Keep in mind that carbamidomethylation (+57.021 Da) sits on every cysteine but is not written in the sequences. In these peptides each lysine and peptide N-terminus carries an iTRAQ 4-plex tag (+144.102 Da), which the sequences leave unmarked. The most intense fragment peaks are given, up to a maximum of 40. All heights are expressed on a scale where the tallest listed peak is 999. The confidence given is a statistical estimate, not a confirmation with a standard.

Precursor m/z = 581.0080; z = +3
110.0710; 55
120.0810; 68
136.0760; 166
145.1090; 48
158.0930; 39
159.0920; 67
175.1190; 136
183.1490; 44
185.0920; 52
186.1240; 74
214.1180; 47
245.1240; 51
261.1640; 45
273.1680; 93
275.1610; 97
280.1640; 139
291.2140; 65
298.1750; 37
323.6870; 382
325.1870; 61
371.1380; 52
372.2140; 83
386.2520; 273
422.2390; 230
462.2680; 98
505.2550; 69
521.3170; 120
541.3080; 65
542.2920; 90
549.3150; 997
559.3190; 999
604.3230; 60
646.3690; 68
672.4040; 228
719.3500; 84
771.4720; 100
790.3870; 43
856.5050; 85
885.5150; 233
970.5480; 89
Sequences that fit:
1) QIYPPINVLPSLSR: 0.99
Modified residues: only the fixed ones | Molecular formula: C78[13C]3H133N20[15N]O21 | Theoretical neutral mass: 1740.0056 Da | Precursor error: -2.0 ppm | Intensity explained: 79% | Bond coverage: 10 of 13 | Organism: Mus musculus | Observed mass: 1740.002 Da
Annotated peaks: 559.3190: y5, 549.3150: b3, 386.2520: b2, 885.5150: y8, 422.2390: PPIN internal, 672.4040: y6, 136.0760: imm Y, 280.1640: y5^2, 175.1190: y1, 521.3170: a3, 771.4720: y7, 462.2680: y4, 273.1680: b1, 542.2920: y5-17, 970.5480: b7, 856.5050: b6, 186.1240: NV-28 internal, 646.3690: b4, 541.3080: y5-18, 325.1870: PIN internal, 185.0920: PS internal, 245.1240: y2-17, 145.1090: whole tag, 214.1180: NV internal, 158.0930: y1-17, 298.1750: LPS internal

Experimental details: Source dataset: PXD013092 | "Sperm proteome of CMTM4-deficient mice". The sample analysed here came from Mus musculus. Proteolysis was carried out with trypsin. Measured on Q Exactive.